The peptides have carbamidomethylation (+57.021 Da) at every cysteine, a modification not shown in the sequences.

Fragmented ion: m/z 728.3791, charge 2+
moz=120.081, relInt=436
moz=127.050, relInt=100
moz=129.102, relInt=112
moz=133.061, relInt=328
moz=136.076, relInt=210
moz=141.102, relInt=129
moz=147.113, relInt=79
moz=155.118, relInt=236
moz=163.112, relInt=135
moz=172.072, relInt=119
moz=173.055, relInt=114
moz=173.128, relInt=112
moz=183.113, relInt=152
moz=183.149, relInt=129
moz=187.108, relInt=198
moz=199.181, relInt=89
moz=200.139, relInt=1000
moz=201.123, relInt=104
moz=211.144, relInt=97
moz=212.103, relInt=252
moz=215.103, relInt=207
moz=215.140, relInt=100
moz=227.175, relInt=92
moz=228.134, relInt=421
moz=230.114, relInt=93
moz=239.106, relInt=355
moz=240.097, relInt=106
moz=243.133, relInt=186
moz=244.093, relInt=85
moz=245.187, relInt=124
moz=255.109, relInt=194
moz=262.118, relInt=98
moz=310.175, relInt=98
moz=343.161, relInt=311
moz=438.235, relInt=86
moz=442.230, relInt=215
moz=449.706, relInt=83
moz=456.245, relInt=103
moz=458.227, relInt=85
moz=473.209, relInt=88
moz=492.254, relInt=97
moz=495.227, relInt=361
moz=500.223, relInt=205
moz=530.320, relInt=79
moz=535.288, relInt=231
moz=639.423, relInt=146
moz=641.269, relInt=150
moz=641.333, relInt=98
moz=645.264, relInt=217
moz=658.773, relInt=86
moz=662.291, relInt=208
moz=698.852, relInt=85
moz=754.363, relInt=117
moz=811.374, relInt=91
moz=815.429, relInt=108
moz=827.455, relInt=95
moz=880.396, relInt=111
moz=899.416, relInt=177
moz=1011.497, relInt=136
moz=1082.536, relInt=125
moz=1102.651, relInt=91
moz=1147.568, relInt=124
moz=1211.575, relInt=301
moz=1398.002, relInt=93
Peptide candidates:
  DGALHM(+15.99)IGSLAEIL (0.90)
Mods: oxidation on M6 | Molecular formula: C63H106N16O21S | Precursor mass error: -0.2 ppm | Share of listed intensity explained: 14% | Backbone bonds with an ion: 9 of 13 | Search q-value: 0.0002 | Source protein: Importin-7 (IPO7, O95373) | Organism: Homo sapiens | Peptide ends: one end was not made by the enzyme | Order not shown by the fragments: D1-G2, L4-M6
Ion assignments:
173.06 b2
227.18 y2-H2O
244.09 b3
245.19 y2
449.71 b9^2
641.27 b6
754.36 b7
811.37 b8
880.40 b9-H2O
1011.50 b10
1082.54 b11
1211.58 b12

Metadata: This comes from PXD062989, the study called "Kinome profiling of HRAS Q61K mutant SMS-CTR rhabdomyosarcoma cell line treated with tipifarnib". organism=Homo sapiens. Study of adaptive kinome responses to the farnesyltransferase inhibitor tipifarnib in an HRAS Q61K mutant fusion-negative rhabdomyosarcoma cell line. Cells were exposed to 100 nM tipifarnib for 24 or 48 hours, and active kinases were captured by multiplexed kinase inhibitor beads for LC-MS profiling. Sample conditions: strain: SMS-CTR; material: rhabdomyosarcoma cell line; genotype: HRAS Q61K mutant; extract: multiplexed kinase inhibitor bead enrichment. Protease used: trypsin. Fragmentation was carried out by HCD, with Q Exactive HF as the instrument.